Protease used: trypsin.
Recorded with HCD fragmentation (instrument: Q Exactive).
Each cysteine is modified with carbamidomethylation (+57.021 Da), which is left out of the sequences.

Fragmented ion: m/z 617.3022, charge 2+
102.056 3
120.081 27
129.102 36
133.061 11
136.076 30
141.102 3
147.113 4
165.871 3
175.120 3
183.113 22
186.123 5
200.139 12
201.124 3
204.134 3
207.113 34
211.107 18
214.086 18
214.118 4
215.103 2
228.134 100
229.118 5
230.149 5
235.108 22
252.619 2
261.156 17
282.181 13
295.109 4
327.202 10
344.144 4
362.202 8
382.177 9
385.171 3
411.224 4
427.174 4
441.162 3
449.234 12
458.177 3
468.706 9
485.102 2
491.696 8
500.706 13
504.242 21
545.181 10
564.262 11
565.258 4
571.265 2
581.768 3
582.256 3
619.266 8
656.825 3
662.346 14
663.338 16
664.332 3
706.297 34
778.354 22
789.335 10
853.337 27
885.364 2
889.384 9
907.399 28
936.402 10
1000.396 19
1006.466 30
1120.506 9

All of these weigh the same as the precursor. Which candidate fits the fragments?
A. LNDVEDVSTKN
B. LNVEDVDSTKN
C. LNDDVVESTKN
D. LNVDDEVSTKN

B; LNVEDVDSTKN. The b and y ions that match come to 9 for A, 13 for B, 7 for C and 9 for D.

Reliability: 99%
Peak labels: E immonium at 102.056, y1+ at 133.061, a2+ at 200.139, b2-NH3+ at 211.107, b2+ at 228.134, y2+ at 261.156, b3+ at 327.202, internal VED at 344.144, y3+ at 362.202, y4+ at 449.234, y5+ at 564.262, b5+ at 571.265, y6+ at 663.338, y7+ at 778.354, y8-H2O+ at 889.384, y8+ at 907.399, y9+ at 1006.466, y10+ at 1120.506